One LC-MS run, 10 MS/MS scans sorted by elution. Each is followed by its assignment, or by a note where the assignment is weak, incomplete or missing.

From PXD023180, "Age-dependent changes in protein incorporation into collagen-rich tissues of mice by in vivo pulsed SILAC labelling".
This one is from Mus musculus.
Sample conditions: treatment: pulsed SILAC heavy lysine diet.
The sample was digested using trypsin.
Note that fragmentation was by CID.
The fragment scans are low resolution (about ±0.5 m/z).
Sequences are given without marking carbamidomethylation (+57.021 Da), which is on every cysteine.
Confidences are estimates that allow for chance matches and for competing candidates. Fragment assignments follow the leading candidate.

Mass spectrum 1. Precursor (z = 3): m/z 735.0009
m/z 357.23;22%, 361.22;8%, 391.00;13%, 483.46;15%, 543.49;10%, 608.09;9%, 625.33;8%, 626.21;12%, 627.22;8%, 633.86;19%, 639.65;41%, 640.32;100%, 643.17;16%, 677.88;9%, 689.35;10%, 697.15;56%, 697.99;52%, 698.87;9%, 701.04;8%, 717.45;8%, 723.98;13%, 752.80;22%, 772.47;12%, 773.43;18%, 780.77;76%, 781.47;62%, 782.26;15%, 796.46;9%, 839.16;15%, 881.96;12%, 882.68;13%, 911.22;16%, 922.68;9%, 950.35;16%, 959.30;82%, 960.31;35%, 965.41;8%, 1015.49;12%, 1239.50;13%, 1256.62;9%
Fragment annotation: none made
Peptide call: unknown

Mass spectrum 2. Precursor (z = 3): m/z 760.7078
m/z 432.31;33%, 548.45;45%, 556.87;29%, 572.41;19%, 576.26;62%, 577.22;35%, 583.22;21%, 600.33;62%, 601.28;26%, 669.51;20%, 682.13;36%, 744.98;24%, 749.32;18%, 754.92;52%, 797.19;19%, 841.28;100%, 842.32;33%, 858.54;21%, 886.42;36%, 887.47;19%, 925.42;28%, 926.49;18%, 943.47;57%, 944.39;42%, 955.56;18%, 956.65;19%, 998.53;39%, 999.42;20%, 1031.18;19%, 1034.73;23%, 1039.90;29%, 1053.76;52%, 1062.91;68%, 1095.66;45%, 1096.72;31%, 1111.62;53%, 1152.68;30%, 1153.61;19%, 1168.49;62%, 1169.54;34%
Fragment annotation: 432.31 is y4 | 576.26 is y6 +GS | 669.51 is y14++ | 841.28 is y19++ | 1062.91 is y24++ | 600.33 is b6 | 886.42 is b10 | 943.47 is b11 +G | 1111.62 is b13 +PA | 1168.49 is b14 +G | 1053.76 is b24++ | 1152.68 is y12-NH3 | 583.22 is b6-NH3 | 754.92 is prec-H2O+++ | 601.28 is b6 13C | 887.47 is b10 13C | 944.39 is b11 13C | 1153.61 is y12-NH3 13C
Peptide call: RGSP(+15.99)GEAGSAGPAGPP(+15.99)GLRGSP(+15.99)GSR - 35%

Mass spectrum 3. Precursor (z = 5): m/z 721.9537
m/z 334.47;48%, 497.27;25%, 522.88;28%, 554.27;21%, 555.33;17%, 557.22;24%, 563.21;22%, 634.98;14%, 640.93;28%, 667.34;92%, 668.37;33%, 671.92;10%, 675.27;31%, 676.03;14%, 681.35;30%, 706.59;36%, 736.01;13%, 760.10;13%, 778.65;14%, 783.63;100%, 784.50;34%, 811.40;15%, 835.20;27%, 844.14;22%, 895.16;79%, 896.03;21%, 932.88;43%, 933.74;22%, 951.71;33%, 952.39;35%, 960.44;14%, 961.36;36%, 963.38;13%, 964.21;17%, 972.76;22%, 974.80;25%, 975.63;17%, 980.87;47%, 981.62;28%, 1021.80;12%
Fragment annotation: 497.27 is y5 | 554.27 is y6 +G | 667.34 is y7 +P(+15.99) | 334.47 is y7++ | 811.40 is y9 +GS | 844.14 is y19++ | 563.21 is y19+++ | 972.76 is y22++ +P(+15.99)GS | 681.35 is y23+++ +P | 557.22 is b6 | 783.63 is b16++ | 960.44 is b20++ | 640.93 is b20+++ | 932.88 is b30+++ | 980.87 is b32+++ +GS | 951.71 is b31+++ or b20-H2O++ | 668.37 is y7 13C
Peptide call: GSNGIKGHRGFP(+15.99)GNP(+15.99)GPP(+15.99)GSP(+15.99)GAAGHQGAIGSP(+15.99)GPAGPR - 35%

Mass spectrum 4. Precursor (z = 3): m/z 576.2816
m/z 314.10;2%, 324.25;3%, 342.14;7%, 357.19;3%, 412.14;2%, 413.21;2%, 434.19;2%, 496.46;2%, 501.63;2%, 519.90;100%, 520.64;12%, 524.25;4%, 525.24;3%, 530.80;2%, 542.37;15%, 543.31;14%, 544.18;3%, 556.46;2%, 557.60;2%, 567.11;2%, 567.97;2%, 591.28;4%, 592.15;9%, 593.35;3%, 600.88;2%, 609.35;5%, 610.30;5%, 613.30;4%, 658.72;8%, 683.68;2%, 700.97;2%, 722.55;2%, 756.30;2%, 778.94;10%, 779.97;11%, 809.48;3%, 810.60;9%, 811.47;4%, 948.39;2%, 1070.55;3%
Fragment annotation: 613.30 is y6 | 600.88 is y12++ | 778.94 is y16++ | 519.90 is y16+++ | 592.15 is y12-NH3++ or y12-H2O++
Peptide call: GLP(+15.99)GADGRAGVM(+15.99)GPP(+15.99)GNR - 35%

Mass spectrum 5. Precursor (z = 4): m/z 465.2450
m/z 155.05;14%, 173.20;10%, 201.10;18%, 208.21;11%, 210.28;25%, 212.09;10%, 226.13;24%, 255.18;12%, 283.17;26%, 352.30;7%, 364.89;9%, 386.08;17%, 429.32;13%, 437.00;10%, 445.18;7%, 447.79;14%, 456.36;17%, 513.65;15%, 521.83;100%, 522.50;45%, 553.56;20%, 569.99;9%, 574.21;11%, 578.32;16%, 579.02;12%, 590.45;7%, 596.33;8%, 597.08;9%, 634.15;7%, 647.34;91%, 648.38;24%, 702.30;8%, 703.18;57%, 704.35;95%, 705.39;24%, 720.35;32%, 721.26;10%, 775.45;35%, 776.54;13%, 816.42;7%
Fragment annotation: none made
Peptide call: not identified

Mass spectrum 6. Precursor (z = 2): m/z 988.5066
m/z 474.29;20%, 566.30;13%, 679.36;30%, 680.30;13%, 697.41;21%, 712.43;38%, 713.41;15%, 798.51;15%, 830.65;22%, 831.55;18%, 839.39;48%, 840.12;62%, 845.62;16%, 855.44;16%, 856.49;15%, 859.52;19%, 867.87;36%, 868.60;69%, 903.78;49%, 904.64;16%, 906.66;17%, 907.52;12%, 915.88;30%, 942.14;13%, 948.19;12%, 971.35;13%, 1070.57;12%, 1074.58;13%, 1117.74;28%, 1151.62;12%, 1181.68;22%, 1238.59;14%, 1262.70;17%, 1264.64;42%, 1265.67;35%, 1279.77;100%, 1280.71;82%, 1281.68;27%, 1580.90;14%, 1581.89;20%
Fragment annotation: 712.43 is y7 | 1279.77 is y13 | 1580.90 is y16 +P(+15.99)GM | 867.87 is y18++ +GP | 903.78 is y19++ +A | 566.30 is b7 | 697.41 is b8 +M | 1264.64 is b14 | 915.88 is b20++ | 1262.70 is y13-NH3 | 679.36 is b8-H2O | 830.65 is b18++ or y17-H2O++ | 839.39 is y17++ or y9-NH3 | 680.30 is b8-H2O 13C | 713.41 is y7 13C | 1265.67 is b14 13C | 1280.71 is y13 13C
Peptide call: GLAGPP(+15.99)GMPGP(+15.99)RGSP(+15.99)GPQGIK - 45% or GLAGPP(+15.99)GMP(+15.99)GPRGSP(+15.99)GPQGIK - 15%
These differ only in where the modification sits.

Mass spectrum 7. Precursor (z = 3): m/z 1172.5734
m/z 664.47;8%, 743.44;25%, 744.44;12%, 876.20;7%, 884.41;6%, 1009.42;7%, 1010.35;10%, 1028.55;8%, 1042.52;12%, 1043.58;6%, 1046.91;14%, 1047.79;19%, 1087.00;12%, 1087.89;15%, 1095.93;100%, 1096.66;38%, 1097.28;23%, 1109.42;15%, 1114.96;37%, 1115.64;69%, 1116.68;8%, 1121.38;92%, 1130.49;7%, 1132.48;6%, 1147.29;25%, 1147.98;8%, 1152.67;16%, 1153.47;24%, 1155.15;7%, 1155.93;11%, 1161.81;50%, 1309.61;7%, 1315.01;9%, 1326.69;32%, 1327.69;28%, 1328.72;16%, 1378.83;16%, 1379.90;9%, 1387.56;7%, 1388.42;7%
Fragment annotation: none made
Peptide call: no confident match

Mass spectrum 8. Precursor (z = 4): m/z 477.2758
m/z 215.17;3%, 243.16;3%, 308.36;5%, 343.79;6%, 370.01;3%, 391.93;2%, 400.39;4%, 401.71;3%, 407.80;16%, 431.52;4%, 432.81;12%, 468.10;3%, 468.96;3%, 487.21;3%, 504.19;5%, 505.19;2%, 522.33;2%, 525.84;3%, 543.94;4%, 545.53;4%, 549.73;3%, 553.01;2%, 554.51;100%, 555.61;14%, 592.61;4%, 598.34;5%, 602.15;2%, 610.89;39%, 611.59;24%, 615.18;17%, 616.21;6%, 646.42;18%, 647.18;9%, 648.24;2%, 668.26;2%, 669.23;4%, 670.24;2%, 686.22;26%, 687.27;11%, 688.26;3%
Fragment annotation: 400.39 is y3 +K(+6.02)IK(+6.02) | 525.84 is y8++ | 554.51 is y9++ +G | 610.89 is y10++ +L | 407.80 is y10+++ | 646.42 is y11++ +A | 243.16 is b2 +IE | 487.21 is b4 +DE | 615.18 is b5 +Q | 686.22 is b6 +A | 215.17 is a2 | 616.21 is b5 13C | 687.27 is b6 13C
Peptide call: IEDEQALGM(+15.99)QLQK(+6.02)K(+6.02)IK(+6.02) - 99%
Modifications: oxidation on M9, a heavy SILAC label on K13, a heavy SILAC label on K14 and a heavy SILAC label on K16
Mass error: +0.1 ppm
Matched intensity: 65%
Cleavages seen: 7 of 15

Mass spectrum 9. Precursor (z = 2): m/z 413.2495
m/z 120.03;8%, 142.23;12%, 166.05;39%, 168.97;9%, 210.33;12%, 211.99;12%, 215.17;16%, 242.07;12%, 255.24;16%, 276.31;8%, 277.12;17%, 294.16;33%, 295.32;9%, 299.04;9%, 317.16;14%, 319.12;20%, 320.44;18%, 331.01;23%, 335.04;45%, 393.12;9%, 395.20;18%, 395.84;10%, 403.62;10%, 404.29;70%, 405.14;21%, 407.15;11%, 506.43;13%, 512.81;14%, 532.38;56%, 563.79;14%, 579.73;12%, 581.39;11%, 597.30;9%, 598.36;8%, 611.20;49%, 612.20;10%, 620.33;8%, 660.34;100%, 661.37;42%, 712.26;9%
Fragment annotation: 166.05 is y1 +F | 294.16 is y2 +Q | 407.15 is y3 +I | 506.43 is y4 +V | 320.44 is b3 +K(+6.02)GQ | 532.38 is b5 +VI | 660.34 is b6 +Q | 276.31 is y2-H2O | 277.12 is y2-NH3 | 404.29 is prec-H2O++ | 120.03 is imm F | 661.37 is b6 13C
Peptide call: K(+6.02)GQVIQF - 95%
Modifications: a heavy SILAC label on K1
Mass error: -0.9 ppm
Matched intensity: 50%
Cleavages seen: 4 of 6

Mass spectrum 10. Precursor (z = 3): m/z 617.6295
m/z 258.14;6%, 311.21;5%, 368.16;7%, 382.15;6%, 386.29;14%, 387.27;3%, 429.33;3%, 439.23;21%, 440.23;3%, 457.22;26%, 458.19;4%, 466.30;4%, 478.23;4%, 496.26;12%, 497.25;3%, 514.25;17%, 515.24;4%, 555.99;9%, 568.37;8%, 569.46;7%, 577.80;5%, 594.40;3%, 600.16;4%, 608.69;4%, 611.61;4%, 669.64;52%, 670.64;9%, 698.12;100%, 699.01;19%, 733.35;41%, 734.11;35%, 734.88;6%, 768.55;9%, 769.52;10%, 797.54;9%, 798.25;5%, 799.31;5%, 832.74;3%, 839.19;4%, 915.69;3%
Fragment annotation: 669.64 is y14++ | 698.12 is y15++ +G | 733.35 is y16++ +A | 797.54 is y18++ +GA | 555.99 is y19+++ +A | 258.14 is b3 +GEA | 457.22 is b6 +GAA | 514.25 is b7 +G | 839.19 is b20++ | 368.16 is b5-H2O | 439.23 is b6-H2O | 496.26 is b7-H2O | 386.29 is b5 or b10++ | 497.25 is b7-H2O 13C | 515.24 is b7 13C
Peptide call: GEAGAAGP(+15.99)SGPAGPRGSPGER - 70%